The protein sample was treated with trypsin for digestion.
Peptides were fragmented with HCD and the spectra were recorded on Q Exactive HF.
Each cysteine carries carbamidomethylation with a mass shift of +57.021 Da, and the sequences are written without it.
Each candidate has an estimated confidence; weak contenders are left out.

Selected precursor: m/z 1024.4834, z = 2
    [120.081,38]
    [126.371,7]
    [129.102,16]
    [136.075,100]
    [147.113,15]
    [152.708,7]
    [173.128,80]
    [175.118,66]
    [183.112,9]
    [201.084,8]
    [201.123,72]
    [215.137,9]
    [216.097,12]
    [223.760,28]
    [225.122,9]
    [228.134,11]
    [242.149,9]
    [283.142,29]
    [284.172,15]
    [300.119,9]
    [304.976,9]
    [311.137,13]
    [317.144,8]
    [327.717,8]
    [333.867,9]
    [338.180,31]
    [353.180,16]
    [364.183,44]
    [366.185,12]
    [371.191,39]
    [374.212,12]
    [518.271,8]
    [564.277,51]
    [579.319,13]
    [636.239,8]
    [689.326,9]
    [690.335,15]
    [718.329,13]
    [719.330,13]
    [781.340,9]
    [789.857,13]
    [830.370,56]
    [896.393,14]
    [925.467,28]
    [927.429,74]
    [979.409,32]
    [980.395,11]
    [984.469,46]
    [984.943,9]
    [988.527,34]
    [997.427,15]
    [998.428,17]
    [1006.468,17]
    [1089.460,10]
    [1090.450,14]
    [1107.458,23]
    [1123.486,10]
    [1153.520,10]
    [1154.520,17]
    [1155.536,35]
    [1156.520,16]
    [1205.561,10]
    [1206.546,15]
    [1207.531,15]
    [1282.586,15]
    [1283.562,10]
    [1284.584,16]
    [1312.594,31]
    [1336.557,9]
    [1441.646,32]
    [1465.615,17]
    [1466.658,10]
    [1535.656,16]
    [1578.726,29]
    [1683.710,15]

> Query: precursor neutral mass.
2046.952 Da, found by subtracting 1.00728 from the m/z and multiplying the difference by 2.

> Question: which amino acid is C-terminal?
Arginine, R.

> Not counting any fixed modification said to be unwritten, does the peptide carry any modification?
Negative.

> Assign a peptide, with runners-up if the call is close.
ELQVHEGNTDFLTPEYR
Match probability: 0.99
Other contenders: none in contention

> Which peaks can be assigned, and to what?
136.075 [Imm-Y]; 175.118 [y1]; 830.370 [y14-18^2]; 564.277 [y4]; 371.191 [b3]; 120.081 [Imm-F]; 1441.646 [y12]; 1312.594 [y11]; 338.180 [y2]; 1578.726 [y13]; 925.467 [y7]; 353.180 [b3-18]; 789.857 [y13^2]; 719.330 [b6-17]; 1123.486 [b10]; 1466.658 [b13-18]; 225.122 [b2-18]; 215.137 [a2]; 781.340 [y13-17^2]

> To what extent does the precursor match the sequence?
Compared with the calculated m/z (1024.4896), the error amounts to -6.1 ppm.

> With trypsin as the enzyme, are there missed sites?
No missed cleavages.

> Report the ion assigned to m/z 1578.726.
m/z 1578.726: y13, the last 13 residues (HEGNTDFLTPEYR), charge 1+.

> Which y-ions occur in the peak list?
y1, y2, y4, y7, y11, y12 and y13.